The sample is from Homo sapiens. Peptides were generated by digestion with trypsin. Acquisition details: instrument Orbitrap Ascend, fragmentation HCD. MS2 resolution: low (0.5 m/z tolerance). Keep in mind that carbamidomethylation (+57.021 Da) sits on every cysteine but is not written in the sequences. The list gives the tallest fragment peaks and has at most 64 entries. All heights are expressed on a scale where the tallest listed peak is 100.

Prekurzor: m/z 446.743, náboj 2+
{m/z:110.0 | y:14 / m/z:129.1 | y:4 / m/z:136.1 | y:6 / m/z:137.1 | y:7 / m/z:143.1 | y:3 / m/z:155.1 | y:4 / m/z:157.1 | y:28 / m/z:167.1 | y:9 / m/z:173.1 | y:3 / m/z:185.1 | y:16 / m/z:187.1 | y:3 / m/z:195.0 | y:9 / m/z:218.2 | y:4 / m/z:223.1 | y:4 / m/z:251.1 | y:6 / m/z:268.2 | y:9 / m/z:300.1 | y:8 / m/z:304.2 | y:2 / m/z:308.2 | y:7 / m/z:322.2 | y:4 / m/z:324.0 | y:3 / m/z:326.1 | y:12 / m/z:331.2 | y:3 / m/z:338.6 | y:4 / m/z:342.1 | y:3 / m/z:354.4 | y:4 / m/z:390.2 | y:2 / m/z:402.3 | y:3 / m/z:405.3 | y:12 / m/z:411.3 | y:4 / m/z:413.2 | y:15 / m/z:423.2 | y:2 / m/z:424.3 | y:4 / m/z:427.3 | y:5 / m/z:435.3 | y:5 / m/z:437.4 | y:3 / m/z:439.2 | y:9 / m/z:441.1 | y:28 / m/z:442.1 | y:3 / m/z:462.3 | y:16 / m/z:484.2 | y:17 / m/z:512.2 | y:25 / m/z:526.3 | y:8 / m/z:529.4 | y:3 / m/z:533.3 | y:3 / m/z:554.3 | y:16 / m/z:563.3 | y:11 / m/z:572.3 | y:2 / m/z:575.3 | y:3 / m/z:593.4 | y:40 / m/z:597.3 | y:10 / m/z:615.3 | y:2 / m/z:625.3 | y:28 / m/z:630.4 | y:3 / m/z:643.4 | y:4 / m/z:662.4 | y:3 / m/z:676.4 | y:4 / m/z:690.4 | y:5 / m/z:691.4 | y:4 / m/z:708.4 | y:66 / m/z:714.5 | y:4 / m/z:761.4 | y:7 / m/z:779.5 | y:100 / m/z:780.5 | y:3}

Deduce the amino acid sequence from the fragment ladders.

Charge 2+ and m/z 446.743 put the neutral mass of the precursor at 891.471 Da.

Stepping through the y ions from the C-terminus, beginning from water plus a proton (19.018):
y(n) 155.1: +136.1 = a stretch that the mass alone does not identify
y(n) 268.2: +113.1 = L/I
y(n) 405.3: +137.1 = H
y(n) 462.3: +57.0 = G
y(n) 593.4: +131.1 = M
y(n) 708.4: +115.0 = D
y(n) 779.5: +71.1 = A
Subtract the last y ion from the whole peptide (MH+): 113.0 = L/I

Stepping through the b ions from the N-terminus, beginning from a proton (1.007):
b2 185.1: +184.1 = a gap that could be A + L/I, or P + S
b3 300.1: +115.0 = D
b(n) 625.3: +325.2 = a stretch that the mass alone does not identify
Delta (MH+ - H2O - last b): 249.2 = a stretch that the mass alone does not identify

Result: LADMGHL[136.1], incomplete where a mass is shown. L stands for leucine or isoleucine, which have the same mass.

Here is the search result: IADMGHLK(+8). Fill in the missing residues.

Gap 136.1 -> K(+8) (136.109)
Whole peptide: calculated 891.473 Da, measured 891.471.

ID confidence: almost certain
Explained peaks:
* 155.1 = y(1)
* 268.2 = y(2)
* 405.3 = y(3)
* 462.3 = y(4)
* 593.4 = y(5)
* 708.4 = y(6)
* 779.5 = y(7)
* 185.1 = b(2)
* 300.1 = b(3)
* 625.3 = b(6)
* 137.1 = y(1)-H2O
* 690.4 = y(6)-H2O
* 761.4 = y(7)-H2O
* 167.1 = b(2)-H2O
* 413.2 = b(4)-H2O
* 157.1 = a(2)
* 597.3 = a(6)
* 110.0 = Imm-H
* 780.5 = y(7) M+1